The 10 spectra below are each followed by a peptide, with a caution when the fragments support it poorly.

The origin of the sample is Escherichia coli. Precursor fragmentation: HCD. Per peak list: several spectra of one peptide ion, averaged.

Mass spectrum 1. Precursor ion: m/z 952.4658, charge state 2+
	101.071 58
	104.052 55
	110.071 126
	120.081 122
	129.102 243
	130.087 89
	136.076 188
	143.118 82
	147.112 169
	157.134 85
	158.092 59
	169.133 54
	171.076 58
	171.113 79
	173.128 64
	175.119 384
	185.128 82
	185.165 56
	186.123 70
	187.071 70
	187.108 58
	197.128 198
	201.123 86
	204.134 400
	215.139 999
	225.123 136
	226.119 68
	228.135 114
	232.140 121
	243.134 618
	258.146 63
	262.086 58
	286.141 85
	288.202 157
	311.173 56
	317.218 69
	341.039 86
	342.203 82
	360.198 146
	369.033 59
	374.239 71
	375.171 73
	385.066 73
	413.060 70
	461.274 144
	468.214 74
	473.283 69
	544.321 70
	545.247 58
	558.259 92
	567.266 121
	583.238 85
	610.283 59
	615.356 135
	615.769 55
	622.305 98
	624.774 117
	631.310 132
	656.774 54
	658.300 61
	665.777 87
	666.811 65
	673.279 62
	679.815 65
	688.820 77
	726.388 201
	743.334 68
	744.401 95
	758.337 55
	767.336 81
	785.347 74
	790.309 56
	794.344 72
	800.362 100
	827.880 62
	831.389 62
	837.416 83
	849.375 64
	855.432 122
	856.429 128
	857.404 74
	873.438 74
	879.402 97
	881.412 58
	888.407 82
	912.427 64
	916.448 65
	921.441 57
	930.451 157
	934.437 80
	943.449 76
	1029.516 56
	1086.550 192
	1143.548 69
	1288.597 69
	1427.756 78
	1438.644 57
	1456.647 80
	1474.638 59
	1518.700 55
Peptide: (cm)-DTTTIIDGVGEEAAIQGR
Certainty: 99%
Modified residues: carboxymethylation on the N-terminus; Explained intensity: 23%; Source protein: Chaperonin GroEL (groEL, P0A6F5); Protein positions: 328-345
Labelled peaks: 101.071 = imm. Q; 158.092 = y1-NH3; 175.119 = y1; 232.140 = y2; 286.141 = internal IDG; 342.203 = internal IID; 360.198 = y3; 473.283 = y4; 544.321 = y5; 615.356 = y6; 726.388 = y7-H2O; 744.401 = y7; 800.362 = b7-H2O; 855.432 = y8-H2O; 856.429 = y8-H2O+i; 873.438 = y8; 930.451 = y9; 943.449 = precursor-H2O(2+); 1029.516 = y10; 1086.550 = y11; 1427.756 = y14

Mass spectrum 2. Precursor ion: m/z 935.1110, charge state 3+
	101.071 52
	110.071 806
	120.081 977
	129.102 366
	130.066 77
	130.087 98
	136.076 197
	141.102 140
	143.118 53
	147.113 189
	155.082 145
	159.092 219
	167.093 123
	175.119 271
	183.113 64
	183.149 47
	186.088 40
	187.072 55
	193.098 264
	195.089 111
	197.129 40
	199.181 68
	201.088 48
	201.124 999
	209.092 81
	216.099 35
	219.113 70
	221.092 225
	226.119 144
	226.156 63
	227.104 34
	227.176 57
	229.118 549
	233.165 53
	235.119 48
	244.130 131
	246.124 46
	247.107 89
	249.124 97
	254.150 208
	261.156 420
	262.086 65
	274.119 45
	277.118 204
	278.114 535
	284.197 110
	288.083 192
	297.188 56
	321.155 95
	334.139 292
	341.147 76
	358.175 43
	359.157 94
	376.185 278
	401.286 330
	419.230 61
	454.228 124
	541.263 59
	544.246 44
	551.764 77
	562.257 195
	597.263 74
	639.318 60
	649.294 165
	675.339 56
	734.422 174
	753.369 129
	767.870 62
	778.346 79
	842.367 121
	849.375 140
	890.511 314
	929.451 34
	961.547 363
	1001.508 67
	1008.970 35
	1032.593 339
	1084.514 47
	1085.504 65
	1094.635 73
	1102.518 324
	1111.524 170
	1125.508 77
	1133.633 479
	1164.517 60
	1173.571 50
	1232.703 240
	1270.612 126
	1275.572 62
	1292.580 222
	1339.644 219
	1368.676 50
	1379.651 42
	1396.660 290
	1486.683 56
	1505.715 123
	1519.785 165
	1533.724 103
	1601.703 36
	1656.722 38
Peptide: DLFEGLLVSDLDGHPAPGVAESWDNK plus a sodium ion in place of a proton (+21.982 Da), site not determined
Certainty: 99%
Source protein: Periplasmic oligopeptide-binding protein OppA (oppA, P23843); Protein positions: 68-93
Labelled peaks: 110.071 = imm. H; 120.081 = imm. F; 129.102 = y1-H2O; 130.087 = y1-NH3; 147.113 = y1; 155.082 = internal PG; 159.092 = imm. W; 167.093 = internal GH-CO; 187.072 = internal EG; 195.089 = internal GH; 199.181 = internal LL-CO; 201.088 = internal AE; 201.124 = a2; 226.119 = internal APG; 227.176 = internal LL; 229.118 = b2; 235.119 = internal HP; 244.130 = y2-NH3; 246.124 = internal SW-CO; 249.124 = internal FE-CO; 254.150 = internal PGV; 261.156 = y2; 274.119 = internal SW; 277.118 = internal FE; 284.197 = internal GLL; 334.139 = internal FEG; 358.175 = b3-H2O; 359.157 = y3-NH3; 376.185 = b3; 454.228 = internal PGVAE; 541.263 = internal PGVAES; 544.246 = b5-H2O; 551.764 = y10(2+); 562.257 = b5; 649.294 = y5; 675.339 = b6; 778.346 = y6; 849.375 = y7; 1084.514 = y10-H2O; 1085.504 = y10-NH3; 1102.518 = y10; 1173.571 = y11; 1270.612 = y12; 1339.644 = b12; 1368.676 = a13; 1396.660 = b13; 1505.715 = a14; 1533.724 = b14; 1601.703 = y15

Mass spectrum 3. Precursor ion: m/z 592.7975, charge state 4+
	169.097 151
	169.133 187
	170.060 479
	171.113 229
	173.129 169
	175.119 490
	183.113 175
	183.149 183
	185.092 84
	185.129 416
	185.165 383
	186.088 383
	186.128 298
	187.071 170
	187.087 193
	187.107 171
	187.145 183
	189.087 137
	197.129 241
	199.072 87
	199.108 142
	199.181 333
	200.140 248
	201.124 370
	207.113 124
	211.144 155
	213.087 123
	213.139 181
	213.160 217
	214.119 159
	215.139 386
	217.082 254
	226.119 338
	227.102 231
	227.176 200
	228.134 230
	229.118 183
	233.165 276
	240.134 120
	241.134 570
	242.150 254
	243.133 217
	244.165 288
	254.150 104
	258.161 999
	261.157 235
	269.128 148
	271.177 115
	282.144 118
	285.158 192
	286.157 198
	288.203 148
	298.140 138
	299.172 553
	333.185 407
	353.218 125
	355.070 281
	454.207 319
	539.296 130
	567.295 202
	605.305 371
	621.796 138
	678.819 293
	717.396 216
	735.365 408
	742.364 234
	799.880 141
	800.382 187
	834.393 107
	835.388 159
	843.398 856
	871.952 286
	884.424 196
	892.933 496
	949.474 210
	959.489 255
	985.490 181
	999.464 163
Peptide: WVNALVSELNDKEQHGSQWK
Certainty: 80%
Other candidates: WVNALVSELNN(deam)KEQHGSQWK 5%
Labelled peaks (first sequence): 258.161 = a2; 285.158 = internal VNA; 286.157 = b2; 299.172 = internal NAL; 454.207 = b4-NH3; 567.295 = b5-NH3; 605.305 = y5; 621.796 = y10(2+); 678.819 = y11(2+); 735.365 = y12(2+); 742.364 = y6; 799.880 = y13(2+); 800.382 = y13(2+)+i; 834.393 = y14-H2O(2+); 843.398 = y14(2+); 884.424 = y15-NH3(2+); 892.933 = y15(2+); 949.474 = y16(2+); 999.464 = y8

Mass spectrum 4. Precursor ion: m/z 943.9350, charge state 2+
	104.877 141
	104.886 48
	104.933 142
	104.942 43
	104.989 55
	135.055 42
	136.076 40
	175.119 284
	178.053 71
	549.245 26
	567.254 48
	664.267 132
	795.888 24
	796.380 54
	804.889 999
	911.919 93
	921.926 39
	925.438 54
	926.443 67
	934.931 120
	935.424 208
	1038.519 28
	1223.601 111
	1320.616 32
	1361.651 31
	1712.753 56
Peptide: YDNRDGQLGSLTGGYDR
Certainty: 90%
Modified residues: none; Explained intensity: 74%
Labelled peaks: 136.076 = imm. Y; 175.119 = y1; 549.245 = b4; 567.254 = y5; 664.267 = b5; 795.888 = y15-H2O(2+); 796.380 = y15-NH3(2+); 804.889 = y15(2+); 925.438 = y9; 934.931 = precursor-H2O(2+); 935.424 = precursor-NH3(2+); 1038.519 = y10; 1223.601 = y12; 1320.616 = b12; 1712.753 = b16

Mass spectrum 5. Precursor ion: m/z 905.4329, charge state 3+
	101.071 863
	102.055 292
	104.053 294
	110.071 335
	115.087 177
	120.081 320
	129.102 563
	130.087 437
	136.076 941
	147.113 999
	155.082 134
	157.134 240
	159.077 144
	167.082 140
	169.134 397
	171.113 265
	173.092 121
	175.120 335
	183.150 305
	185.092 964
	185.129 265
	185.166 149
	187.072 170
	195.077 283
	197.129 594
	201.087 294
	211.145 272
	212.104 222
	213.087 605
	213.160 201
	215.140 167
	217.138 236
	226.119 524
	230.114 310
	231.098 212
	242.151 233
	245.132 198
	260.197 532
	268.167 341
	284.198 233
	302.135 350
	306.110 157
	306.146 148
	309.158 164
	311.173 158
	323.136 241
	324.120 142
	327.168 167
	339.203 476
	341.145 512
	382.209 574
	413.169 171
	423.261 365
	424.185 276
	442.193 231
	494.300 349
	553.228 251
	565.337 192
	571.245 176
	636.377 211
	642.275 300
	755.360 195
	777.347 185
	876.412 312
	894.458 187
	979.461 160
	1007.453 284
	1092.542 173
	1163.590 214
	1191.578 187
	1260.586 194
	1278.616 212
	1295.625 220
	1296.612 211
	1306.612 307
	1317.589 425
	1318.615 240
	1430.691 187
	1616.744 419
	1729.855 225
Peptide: DPQTEAIVMIGEIGGSAEEEAAAYIK with a sodium ion in place of a proton (+21.982 Da); the site is not settled
Certainty: 99%
Source protein: Succinate--CoA ligase [ADP-forming] subunit alpha (sucD, P0AGE9); Protein positions: 198-223
Labelled peaks: 101.071 = imm. Q; 102.055 = imm. E; 104.053 = imm. M; 129.102 = y1-H2O; 130.087 = y1-NH3; 136.076 = imm. Y; 147.113 = y1; 157.134 = internal AI-CO; 159.077 = internal SA; 171.113 = internal IG; 173.092 = internal EA-CO; 185.092 = a2; 185.129 = internal AI; 185.166 = internal IV-CO; 187.072 = internal GE; 195.077 = b2-H2O; 201.087 = internal EA; 212.104 = internal QT-H2O; 213.087 = b2; 213.160 = internal IV; 217.138 = internal MI-CO; 226.119 = internal PQ; 230.114 = internal QT; 231.098 = internal TE; 245.132 = internal MI; 260.197 = y2; 284.198 = internal AIV; 302.135 = internal TEA; 306.146 = internal AAY; 309.158 = internal PQT-H2O; 323.136 = b3-H2O; 324.120 = b3-NH3; 327.168 = internal PQT; 341.145 = b3; 423.261 = y3; 424.185 = b4-H2O; 442.193 = b4; 494.300 = y4; 553.228 = b5-H2O; 565.337 = y5; 571.245 = b5; 636.377 = y6; 642.275 = b6; 755.360 = b7; 894.458 = y8; 1260.586 = y12; 1317.589 = y13; 1430.691 = y14; 1616.744 = y16; 1729.855 = y17

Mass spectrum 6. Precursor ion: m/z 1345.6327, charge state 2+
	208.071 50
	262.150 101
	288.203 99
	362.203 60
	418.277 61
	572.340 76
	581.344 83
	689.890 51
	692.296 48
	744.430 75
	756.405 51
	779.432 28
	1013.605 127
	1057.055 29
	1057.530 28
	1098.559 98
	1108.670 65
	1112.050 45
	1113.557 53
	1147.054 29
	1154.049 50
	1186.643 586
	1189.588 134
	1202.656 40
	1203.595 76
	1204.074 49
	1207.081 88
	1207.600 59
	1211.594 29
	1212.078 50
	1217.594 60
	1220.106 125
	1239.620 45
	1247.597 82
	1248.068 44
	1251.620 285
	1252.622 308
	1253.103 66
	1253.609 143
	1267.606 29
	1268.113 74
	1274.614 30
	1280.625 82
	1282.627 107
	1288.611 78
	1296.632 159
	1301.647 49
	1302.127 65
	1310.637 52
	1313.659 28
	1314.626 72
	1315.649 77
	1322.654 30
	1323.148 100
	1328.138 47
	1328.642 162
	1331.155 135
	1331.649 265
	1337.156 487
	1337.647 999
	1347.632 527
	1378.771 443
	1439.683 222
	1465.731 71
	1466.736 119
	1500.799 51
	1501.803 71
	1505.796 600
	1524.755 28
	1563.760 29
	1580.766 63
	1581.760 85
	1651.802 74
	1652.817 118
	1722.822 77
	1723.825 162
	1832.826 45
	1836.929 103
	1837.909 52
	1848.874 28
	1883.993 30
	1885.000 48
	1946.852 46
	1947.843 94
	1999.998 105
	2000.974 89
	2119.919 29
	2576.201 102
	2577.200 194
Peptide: YDAN(deam)NIYLAAN(deam)YGETRN(deam)ATPITNK
Certainty: 80%
Other candidates: YDANN(deam)IYLAAN(deam)YGETRN(deam)ATPITNK 10%
The site of the modification is ambiguous.
Source protein: Outer membrane porin F (ompF, P02931); Protein positions: 242-265
Labelled peaks (first sequence): 362.203 = y3; 572.340 = y5; 692.296 = b6; 744.430 = y7; 1113.557 = y20(2+); 1465.731 = y13; 1466.736 = y13+i; 1563.760 = y14-NH3; 1580.766 = y14; 1581.760 = y14+i; 1651.802 = y15; 1652.817 = y15+i; 1722.822 = y16; 1946.852 = b17; 1947.843 = b17+i

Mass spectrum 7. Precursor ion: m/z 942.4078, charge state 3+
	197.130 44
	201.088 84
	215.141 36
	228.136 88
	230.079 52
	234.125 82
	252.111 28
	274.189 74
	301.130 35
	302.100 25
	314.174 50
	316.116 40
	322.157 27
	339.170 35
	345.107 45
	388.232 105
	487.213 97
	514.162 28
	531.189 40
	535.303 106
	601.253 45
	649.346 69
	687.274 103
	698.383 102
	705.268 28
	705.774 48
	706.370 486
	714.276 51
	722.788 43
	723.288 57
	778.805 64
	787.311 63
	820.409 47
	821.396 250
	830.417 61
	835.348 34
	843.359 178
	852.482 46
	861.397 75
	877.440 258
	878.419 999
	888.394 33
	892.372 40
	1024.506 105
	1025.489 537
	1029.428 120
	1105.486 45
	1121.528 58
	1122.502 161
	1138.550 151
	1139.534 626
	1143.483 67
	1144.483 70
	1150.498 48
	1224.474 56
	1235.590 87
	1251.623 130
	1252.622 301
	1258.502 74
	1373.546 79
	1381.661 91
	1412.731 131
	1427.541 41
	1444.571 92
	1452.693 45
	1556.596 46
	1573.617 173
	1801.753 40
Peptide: YWHNGGQWNDDAELNFGN(deam)GNFNVR
Certainty: 99%
Modified residues: deamidation on N18; Explained intensity: 79%
Labelled peaks: 201.088 = internal AE; 228.136 = internal LN; 230.079 = internal ND; 252.111 = internal HN; 274.189 = y2; 301.130 = b4(2+); 302.100 = internal DDA; 314.174 = internal AEL; 316.116 = internal DAE; 322.157 = a2; 345.107 = internal NDD; 388.232 = y3; 487.213 = b3; 531.189 = internal WNDD; 535.303 = y4; 601.253 = b4; 649.346 = y5; 687.274 = b11(2+); 706.370 = y6; 714.276 = b12-NH3(2+); 722.788 = b12(2+); 723.288 = b12(2+)+i; 778.805 = b13-NH3(2+); 787.311 = b13(2+); 821.396 = y7; 835.348 = b14-NH3(2+); 843.359 = b7; 861.397 = y8-NH3; 878.419 = y8; 892.372 = b15-NH3(2+); 1025.489 = y9; 1029.428 = b8; 1122.502 = y10-NH3; 1139.534 = y10; 1143.483 = b9; 1144.483 = b9+i; 1235.590 = y11-NH3; 1252.622 = y11; 1258.502 = b10; 1373.546 = b11; 1381.661 = y12; 1427.541 = b12-NH3; 1444.571 = b12; 1452.693 = y13; 1556.596 = b13-NH3; 1573.617 = b13

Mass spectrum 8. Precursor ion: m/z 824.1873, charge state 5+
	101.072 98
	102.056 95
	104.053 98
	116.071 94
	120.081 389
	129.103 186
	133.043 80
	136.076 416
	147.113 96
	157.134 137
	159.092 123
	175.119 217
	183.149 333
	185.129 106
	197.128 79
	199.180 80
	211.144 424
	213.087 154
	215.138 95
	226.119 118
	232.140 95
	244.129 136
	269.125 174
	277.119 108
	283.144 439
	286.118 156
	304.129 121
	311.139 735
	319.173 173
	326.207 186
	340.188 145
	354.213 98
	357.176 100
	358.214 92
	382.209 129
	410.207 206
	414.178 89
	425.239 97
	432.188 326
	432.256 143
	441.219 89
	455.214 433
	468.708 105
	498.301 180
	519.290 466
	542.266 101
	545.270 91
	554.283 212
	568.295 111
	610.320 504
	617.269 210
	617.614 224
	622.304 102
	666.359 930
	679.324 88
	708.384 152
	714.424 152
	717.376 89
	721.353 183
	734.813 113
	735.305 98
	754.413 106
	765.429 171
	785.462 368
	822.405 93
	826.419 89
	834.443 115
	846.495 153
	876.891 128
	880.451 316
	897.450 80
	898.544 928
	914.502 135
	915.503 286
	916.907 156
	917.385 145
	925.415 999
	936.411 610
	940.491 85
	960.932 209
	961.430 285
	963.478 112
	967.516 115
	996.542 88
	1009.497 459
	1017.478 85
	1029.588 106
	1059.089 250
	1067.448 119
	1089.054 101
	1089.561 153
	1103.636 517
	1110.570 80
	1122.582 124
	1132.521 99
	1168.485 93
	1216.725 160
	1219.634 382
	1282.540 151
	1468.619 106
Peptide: YFVPDVLETC(cam)QLSMGLTELAPGNLWNTMPC(cam)HTHER
Certainty: 99%
Modified residues: carbamidomethylation on C10 and carbamidomethylation on C30; Explained intensity: 40%; Source protein: 4-deoxy-L-threo-5-hexosulose-uronate ketol-isomerase (kduI, Q46938); Protein positions: 166-200
Labelled peaks: 101.072 = imm. Q; 102.056 = imm. E; 104.053 = imm. M; 120.081 = imm. F; 133.043 = imm. C(cam); 136.076 = imm. Y; 159.092 = imm. W; 175.119 = y1; 226.119 = internal APG; 269.125 = internal PGN; 283.144 = a2; 311.139 = b2; 382.209 = a3; 410.207 = b3; 425.239 = internal PDVL; 441.219 = y3; 468.708 = y7(2+); 542.266 = y4; 554.283 = internal PDVLE; 568.295 = internal PGNLW; 617.269 = y15(3+); 617.614 = y15(3+)+i; 679.324 = y5; 721.353 = b6; 734.813 = y11(2+); 735.305 = y11(2+)+i; 834.443 = b7; 876.891 = y14(2+); 916.907 = y15-NH3(2+); 925.415 = y15(2+); 936.411 = y7; 960.932 = y16(2+); 961.430 = y16(2+)+i; 963.478 = b8; 1017.478 = y17(2+); 1067.448 = y8; 1132.521 = y19(2+); 1168.485 = y9; 1282.540 = y10; 1468.619 = y11

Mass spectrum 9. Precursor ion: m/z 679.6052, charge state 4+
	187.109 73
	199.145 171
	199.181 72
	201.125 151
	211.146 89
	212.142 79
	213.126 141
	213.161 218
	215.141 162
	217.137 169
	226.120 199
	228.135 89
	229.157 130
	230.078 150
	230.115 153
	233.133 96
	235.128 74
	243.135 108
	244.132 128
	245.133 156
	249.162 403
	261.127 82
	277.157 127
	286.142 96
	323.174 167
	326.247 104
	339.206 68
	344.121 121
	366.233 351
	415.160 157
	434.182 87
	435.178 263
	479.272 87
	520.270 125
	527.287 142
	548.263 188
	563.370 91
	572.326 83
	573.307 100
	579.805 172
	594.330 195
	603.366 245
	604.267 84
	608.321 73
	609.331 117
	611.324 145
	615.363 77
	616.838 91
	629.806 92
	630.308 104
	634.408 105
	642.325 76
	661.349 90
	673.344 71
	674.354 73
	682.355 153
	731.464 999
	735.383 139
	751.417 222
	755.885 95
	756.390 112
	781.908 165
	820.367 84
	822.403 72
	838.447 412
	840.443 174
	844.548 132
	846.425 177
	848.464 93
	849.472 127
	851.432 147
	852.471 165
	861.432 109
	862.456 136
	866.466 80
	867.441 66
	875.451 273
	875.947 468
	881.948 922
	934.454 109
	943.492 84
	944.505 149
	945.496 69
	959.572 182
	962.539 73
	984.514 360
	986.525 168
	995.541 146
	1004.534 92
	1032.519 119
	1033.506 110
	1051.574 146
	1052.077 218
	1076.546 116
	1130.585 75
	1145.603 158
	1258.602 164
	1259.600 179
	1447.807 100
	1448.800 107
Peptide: VVNDN(deam)APQTAKEPDYLDIPAFLRK
Certainty: 50%
Other candidates: VVN(deam)DNAPQTAKEPDYLDIPAFLRK 40%
The site of the modification is ambiguous.
Source protein: Cell division protein FtsZ (ftsZ, P0A9A6); Protein positions: 357-380
Labelled peaks (first sequence): 199.145 = b2; 212.142 = y5(3+); 366.233 = y6(2+); 563.370 = y4; 634.408 = y5; 731.464 = y6; 844.548 = y7; 959.572 = y8; 1032.519 = b19-H2O(2+); 1051.574 = y18(2+); 1052.077 = y18(2+)+i; 1447.807 = y12; 1448.800 = y12+i

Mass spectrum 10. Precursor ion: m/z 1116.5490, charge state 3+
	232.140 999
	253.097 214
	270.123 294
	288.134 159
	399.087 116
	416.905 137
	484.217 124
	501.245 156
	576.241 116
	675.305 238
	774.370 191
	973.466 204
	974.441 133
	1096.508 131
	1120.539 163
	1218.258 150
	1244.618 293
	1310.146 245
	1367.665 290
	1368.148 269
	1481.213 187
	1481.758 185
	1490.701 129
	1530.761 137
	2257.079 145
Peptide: WTVNLDMPSLSLRGESAPTTAFGAAVVGGDN(deam)GR
Certainty: 90%
Modified residues: deamidation on N31; Explained intensity: 78%; Source protein: Outer membrane protein assembly factor BamB (bamB, P77774); Protein positions: 183-215
Labelled peaks: 232.140 = y2; 270.123 = b2-H2O; 288.134 = b2; 484.217 = b4-NH3; 501.245 = b4; 576.241 = y6; 675.305 = y7; 774.370 = y8; 973.466 = y11; 1120.539 = y12; 1244.618 = b11; 1310.146 = y27(2+); 1367.665 = y28(2+); 1368.148 = y28(2+)+i; 1481.213 = y30(2+); 1490.701 = y16; 1530.761 = y31(2+)